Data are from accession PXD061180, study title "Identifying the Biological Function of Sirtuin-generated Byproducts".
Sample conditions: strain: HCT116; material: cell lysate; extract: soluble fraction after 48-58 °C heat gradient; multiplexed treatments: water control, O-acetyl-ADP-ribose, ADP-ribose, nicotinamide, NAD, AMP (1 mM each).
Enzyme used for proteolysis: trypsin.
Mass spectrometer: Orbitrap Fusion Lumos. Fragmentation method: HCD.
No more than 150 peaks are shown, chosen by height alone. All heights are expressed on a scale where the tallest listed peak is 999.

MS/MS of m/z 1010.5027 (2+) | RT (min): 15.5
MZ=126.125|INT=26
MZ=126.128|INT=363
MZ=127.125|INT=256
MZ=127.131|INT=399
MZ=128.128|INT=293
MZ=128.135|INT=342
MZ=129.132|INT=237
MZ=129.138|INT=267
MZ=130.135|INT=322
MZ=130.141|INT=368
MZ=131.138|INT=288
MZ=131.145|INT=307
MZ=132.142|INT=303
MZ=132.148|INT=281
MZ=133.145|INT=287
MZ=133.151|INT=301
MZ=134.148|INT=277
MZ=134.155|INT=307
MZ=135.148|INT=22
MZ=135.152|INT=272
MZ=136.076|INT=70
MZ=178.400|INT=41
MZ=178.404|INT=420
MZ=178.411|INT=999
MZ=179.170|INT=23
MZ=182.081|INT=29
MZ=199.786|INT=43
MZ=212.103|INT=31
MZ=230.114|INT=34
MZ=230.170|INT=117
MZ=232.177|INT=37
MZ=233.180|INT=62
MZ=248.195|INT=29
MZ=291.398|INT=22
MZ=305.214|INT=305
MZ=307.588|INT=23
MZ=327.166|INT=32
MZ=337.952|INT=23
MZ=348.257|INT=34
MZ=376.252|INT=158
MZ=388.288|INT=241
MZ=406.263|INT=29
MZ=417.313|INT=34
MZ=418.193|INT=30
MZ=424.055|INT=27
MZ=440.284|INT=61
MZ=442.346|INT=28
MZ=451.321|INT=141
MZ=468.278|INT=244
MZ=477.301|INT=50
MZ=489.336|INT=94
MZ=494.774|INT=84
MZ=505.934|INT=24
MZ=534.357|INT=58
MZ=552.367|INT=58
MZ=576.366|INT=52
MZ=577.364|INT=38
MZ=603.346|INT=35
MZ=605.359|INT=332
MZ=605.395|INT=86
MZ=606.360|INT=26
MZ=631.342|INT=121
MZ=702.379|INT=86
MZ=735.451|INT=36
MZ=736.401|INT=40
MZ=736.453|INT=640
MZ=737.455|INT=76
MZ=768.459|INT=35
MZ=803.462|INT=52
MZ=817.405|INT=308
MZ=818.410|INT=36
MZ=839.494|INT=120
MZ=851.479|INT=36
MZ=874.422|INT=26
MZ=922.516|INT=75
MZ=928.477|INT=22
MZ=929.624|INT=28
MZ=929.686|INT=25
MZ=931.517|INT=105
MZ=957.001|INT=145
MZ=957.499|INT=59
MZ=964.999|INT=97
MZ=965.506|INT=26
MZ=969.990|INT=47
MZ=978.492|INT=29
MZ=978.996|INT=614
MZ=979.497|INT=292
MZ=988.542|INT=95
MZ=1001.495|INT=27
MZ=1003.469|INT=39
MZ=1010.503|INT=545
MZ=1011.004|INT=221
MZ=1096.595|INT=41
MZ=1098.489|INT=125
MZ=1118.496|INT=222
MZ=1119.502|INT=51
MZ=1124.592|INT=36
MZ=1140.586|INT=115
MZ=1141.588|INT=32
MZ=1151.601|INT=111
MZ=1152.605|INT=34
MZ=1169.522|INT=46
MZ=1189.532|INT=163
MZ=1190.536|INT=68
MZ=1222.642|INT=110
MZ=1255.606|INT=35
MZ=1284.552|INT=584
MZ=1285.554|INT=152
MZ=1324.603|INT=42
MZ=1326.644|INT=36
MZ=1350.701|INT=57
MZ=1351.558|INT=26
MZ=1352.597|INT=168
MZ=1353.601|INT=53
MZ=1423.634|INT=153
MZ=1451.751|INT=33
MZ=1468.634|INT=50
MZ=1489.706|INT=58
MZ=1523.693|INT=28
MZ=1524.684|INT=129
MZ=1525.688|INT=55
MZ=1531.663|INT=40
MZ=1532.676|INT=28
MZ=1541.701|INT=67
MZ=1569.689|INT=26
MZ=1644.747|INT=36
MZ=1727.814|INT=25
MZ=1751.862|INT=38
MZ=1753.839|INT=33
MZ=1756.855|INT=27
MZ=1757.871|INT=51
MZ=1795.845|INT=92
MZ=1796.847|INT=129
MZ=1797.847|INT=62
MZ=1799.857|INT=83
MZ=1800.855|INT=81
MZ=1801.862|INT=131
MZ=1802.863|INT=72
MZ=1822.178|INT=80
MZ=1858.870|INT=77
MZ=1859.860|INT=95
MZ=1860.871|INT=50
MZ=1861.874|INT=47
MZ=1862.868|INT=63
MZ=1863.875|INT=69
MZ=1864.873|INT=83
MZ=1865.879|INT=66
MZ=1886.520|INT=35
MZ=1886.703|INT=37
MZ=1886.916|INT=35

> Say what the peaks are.
126.13	reporter
126.13	reporter
127.13	reporter
127.13	reporter
128.13	reporter
128.14	reporter
129.13	reporter
129.14	reporter
130.14	reporter
130.14	reporter
131.14	reporter
131.15	reporter
132.14	reporter
132.15	reporter
133.15	reporter
133.15	reporter
134.15	reporter
134.16	reporter
135.15	reporter
135.15	reporter
305.21	cleaved tag
348.26	a(1)
376.25	b(1)
451.32	y(1)
489.34	b(2)
534.36	y(2)-H2O
552.37	y(2)
576.37	b(3)
577.36	b(3)+i
736.40	b(4)
736.45	y(4)
737.46	y(4)+i
851.48	y(5)
922.52	y(6)
1001.50	parent-H2O²⁺
1010.50	parent²⁺
1011.00	parent²⁺+i
1098.49	b(7)
1169.52	b(8)
1284.55	b(9)
1285.55	b(9)+i
1468.63	b(11)
1531.66	y(11)
1532.68	y(11)+i
1569.69	b(12)
1644.75	y(12)

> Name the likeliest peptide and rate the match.
[+304.2071]-ALSC[+57.0215]C[+57.0215]SDADPSTK[+304.2071] (almost certain, 99%)

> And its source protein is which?
Lactoylglutathione lyase (GLO1, Q04760), residues 16 to 28.

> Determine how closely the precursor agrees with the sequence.
By calculation the m/z is 1010.5022, which means an error of +0.5 ppm.

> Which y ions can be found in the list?
y1, y2, y4, y5, y6, y11 and y12.

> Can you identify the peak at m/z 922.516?
m/z 922.516 is labelled y(6), which refers to the last 6 residues (ADPSTK), charge 1+.